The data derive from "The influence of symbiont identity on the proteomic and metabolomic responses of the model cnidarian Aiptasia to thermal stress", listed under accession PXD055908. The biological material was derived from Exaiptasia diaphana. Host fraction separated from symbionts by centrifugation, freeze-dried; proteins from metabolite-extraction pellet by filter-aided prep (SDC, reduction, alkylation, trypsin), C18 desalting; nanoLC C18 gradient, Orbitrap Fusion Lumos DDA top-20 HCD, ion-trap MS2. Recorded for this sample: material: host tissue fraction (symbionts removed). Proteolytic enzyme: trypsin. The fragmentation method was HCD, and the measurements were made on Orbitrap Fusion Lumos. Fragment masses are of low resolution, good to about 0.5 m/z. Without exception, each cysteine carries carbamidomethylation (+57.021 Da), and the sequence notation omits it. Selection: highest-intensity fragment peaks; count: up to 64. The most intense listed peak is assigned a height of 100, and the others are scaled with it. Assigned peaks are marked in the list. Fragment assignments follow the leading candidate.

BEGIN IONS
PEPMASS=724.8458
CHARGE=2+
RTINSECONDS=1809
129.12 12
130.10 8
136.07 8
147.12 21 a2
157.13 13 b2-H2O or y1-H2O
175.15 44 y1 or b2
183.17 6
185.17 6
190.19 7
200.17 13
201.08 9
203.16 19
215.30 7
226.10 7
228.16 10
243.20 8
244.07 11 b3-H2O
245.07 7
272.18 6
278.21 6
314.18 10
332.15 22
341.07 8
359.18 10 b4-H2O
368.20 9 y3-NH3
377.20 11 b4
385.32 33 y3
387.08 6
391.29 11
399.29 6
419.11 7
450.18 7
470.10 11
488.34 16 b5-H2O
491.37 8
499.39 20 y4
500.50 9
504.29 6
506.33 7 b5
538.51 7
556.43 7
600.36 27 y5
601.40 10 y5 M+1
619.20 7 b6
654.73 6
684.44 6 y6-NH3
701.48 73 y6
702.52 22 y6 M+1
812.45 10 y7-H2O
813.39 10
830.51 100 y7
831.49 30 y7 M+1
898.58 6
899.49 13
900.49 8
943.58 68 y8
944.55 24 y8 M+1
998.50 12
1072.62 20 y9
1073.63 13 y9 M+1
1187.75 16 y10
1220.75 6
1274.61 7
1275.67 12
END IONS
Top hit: SSSDELETTNPIR
How sure: 99%
Elemental formula: C58H97N17O26; Monoisotopic mass: 1447.6791 Da; Precursor error: -1.4 ppm; Matched intensity: 64%; Bonds covered: 8 of 12; Measured neutral mass: 1447.677 Da; Residues whose order the peaks leave open: P11-R13